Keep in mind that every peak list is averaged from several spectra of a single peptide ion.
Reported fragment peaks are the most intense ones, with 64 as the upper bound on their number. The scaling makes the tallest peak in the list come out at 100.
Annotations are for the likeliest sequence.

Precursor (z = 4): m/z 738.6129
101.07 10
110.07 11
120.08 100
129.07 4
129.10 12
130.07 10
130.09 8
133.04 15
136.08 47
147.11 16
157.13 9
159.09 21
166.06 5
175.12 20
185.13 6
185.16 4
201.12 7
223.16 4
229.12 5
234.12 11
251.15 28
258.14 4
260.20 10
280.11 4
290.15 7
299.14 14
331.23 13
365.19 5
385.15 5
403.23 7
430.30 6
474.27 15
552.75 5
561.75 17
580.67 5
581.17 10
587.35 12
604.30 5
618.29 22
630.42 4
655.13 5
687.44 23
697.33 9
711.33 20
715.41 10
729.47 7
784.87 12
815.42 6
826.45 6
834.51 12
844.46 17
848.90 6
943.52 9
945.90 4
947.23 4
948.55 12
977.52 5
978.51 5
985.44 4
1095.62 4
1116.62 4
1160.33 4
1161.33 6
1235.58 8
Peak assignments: 101.07 Imm-Q, 110.07 Imm-H, 120.08 Imm-F, 129.07 int. AG, 129.10 y1-H2O, 130.09 y1-NH3, 133.04 Imm-C(cam), 147.11 y1, 157.13 int. AL-CO, 159.09 Imm-W, 185.13 int. AL, 201.12 int. SL, 223.16 a2, 251.15 b2, 258.14 int. GSL, 260.20 y2, 331.23 y3, 365.19 b3, 430.30 y4, 552.75 b10-H2O++, 561.75 b10++, 618.29 b11++, 630.42 y6, 687.44 y7, 711.33 b12++, 784.87 b13++, 834.51 y8, 848.90 b14++, 948.55 y9, 1095.62 y10, 1235.58 b11
Top candidate: LHNAGFEHSELWFQC(cam)FNFGSLVALK [very high, 99%]
Elemental formula: C138H195N35O36S | Explained intensity: 60% | Bond coverage: 16 of 24 | Protein's organism: Escherichia coli | Order not fixed by the main ion series: L1-H2, A4-E10, S20-L21

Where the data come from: Origin (species): Escherichia coli. Fragmentation: HCD.